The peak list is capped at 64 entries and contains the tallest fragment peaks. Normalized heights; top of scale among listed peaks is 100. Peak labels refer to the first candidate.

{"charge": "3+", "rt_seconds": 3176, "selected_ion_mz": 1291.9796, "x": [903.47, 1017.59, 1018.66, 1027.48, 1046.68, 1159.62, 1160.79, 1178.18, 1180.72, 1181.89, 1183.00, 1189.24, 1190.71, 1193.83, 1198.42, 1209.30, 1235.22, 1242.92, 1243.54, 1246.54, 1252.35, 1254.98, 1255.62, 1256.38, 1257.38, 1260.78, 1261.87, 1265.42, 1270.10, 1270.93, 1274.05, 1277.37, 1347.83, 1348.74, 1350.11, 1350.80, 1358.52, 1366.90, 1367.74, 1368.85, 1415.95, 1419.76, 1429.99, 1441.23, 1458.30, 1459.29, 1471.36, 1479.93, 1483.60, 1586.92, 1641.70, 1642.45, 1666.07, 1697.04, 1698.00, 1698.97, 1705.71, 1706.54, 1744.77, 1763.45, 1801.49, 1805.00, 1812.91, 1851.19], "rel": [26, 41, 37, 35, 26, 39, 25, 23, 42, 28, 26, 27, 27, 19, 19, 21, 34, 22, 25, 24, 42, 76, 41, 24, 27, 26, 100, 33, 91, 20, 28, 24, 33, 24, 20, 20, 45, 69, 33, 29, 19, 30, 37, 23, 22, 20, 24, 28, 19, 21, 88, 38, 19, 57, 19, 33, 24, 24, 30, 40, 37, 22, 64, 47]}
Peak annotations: 1017.59: y9 | 1180.72: y10 | 1366.90: y12 | 1479.93: y13 | 1666.07: y14 | 1358.52: y22++ | 1471.36: y24++ | 1705.71: y28++ | 1046.68: b9 | 1159.62: b10 | 1415.95: b12 | 1805.00: b15 | 1198.42: b19++ | 1254.98: b20++ | 1347.83: b22++ | 1744.77: b29++ | 1189.24: b19-H2O++ | 1160.79: b10 iso1 | 1181.89: y10 iso1 | 1367.74: y12 iso1
Best hit: HLVDEPQNLIKQNC[Carbamidomethyl]DQFEK[Carboxymethyl]LGEYGFQNALIVR, probability 25%; alternatively HLVDEPQNLIK[Carboxymethyl]QNC[Carbamidomethyl]DQFEKLGEYGFQNALIVR, probability 15%
Measured neutral mass: 3872.917 Da

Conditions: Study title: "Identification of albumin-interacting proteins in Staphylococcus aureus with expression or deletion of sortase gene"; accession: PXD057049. Taxonomy: Staphylococcus aureus. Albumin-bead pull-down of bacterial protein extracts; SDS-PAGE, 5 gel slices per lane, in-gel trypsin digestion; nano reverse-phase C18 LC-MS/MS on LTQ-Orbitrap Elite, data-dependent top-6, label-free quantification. Recorded for this sample: genotype: srtA deletion; treatment: albumin bait; extract: albumin pull-down. For digestion, trypsin was used. Which instrument and fragmentation? LTQ Orbitrap Elite and CID. Fragment tolerance: 0.5 m/z.